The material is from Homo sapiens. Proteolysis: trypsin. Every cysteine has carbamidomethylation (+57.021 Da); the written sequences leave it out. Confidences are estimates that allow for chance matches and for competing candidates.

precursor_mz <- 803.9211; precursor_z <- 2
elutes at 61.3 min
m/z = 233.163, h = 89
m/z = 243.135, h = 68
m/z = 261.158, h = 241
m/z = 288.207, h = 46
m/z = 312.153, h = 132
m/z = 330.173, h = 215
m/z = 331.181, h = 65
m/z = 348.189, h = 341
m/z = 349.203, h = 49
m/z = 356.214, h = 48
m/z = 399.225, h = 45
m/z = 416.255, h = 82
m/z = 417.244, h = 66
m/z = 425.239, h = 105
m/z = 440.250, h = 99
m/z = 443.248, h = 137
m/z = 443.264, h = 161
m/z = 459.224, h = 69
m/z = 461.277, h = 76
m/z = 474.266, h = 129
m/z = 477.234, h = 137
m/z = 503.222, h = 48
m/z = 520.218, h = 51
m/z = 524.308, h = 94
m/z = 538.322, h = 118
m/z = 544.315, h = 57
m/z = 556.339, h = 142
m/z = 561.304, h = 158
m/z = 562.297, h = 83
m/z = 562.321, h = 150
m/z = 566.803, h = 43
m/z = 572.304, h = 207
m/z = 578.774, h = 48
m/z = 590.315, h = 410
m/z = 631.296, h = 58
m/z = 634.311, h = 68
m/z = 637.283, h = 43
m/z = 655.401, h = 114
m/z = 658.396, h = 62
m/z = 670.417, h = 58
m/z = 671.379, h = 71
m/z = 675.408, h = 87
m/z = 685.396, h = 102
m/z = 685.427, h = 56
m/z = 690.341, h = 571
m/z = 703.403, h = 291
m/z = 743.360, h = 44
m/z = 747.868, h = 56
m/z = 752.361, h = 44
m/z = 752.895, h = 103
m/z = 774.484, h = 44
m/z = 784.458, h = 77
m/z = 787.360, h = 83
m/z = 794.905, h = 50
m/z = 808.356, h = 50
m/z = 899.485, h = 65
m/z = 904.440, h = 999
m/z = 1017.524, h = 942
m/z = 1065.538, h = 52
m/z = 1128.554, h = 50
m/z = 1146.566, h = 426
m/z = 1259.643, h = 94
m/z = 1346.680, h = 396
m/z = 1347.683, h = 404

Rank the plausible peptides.
LFSLELVDESGEIR
Confidence: 0.99

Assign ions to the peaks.
904.440 -> y8+; 1017.524 -> y9+; 690.341 -> y6+; 1146.566 -> y10+; 590.315 -> b5+; 1347.683 -> y12+ M+1; 1346.680 -> y12+; 348.189 -> b3+; 703.403 -> b6+; 261.158 -> b2+; 572.304 -> b5-H2O+; 443.264 -> b4-H2O+; 561.304 -> y5+; 562.321 -> a5+; 477.234 -> int(FSLE); 443.248 -> int(SLEL); 474.266 -> y4+; 685.396 -> b6-H2O+; 1259.643 -> y11+; 233.163 -> a2+; 675.408 -> a6+; 787.360 -> y7-H2O+; 784.458 -> b7-H2O+; 461.277 -> b4+; 243.135 -> int(LE); 417.244 -> y3+; 899.485 -> b8-H2O+; 794.905 -> parent-H2O++; 1128.554 -> y10-H2O+; 288.207 -> y2+

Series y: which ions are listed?
y2, y3, y4, y5, y6, y8, y9, y10, y11 and y12.

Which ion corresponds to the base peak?
The peak at m/z 904.440 is the ion y8+, which here means the last 8 residues (VDESGEIR), charge 1+.